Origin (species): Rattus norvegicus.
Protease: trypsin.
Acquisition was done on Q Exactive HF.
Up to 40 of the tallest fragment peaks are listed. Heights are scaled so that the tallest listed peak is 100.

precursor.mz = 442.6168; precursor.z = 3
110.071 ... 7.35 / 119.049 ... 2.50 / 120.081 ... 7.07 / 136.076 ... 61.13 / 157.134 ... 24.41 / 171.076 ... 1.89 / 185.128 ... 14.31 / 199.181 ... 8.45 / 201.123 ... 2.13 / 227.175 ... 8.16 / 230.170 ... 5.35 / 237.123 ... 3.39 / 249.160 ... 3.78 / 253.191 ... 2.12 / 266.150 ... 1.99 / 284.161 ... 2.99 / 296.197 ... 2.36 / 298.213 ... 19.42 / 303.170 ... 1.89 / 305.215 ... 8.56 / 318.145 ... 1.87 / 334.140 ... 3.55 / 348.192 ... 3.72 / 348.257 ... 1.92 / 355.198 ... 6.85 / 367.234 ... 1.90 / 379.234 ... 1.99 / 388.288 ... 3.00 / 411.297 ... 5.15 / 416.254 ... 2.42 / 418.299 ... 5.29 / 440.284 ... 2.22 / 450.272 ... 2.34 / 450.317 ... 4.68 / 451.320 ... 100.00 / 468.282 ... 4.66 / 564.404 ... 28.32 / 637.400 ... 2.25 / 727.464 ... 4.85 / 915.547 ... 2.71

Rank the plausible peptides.
ALLLSTYIK[+304.2071], 99%

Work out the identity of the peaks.
136.08 -> imm. Y, 157.13 -> a2, 185.13 -> b2, 199.18 -> int. LL-28, 201.12 -> int. LS, 227.18 -> int. LL, 298.21 -> b3, 305.22 -> tag ion, 411.30 -> b4, 451.32 -> y1, 564.40 -> y2, 727.46 -> y3, 915.55 -> y5